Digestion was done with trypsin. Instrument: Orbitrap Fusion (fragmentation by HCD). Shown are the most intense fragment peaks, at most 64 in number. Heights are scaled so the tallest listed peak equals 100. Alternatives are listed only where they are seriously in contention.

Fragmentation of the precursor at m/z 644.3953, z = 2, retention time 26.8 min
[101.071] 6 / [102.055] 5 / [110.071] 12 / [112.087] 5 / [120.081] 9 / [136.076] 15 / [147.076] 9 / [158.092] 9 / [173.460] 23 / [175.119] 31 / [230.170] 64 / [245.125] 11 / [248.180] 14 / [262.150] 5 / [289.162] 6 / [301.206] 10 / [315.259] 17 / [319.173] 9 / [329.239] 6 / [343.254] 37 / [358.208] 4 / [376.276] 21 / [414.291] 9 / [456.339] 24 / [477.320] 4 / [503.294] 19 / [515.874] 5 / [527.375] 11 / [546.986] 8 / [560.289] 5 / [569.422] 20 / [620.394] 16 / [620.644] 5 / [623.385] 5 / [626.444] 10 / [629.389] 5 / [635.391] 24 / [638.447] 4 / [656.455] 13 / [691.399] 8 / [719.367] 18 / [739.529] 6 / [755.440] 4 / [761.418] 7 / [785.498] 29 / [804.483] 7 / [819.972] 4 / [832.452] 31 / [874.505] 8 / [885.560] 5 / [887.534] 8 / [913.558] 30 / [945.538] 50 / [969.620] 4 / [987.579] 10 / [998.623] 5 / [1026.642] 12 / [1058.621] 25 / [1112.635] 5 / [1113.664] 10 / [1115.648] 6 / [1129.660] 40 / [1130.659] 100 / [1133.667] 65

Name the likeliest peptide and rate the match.
(tmt)-LLLSEQLSR - 99%

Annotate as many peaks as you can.
mz,ion
230.170,tag ion
945.538,y8
343.254,b1
175.119,y1
832.452,y7
913.558,b6
785.498,b5
456.339,b2
635.391,prec-H2O(2+)
569.422,b3
503.294,y4
719.367,y6
315.259,a1
656.455,b4
1026.642,b7
245.125,y2-NH3
1113.664,b8
158.092,y1-NH3
101.071,immonium Q
262.150,y2
885.560,a6
102.055,immonium E
112.087,immonium R-NH3
358.208,y3-NH3
638.447,b4-H2O

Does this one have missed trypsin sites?
None were missed.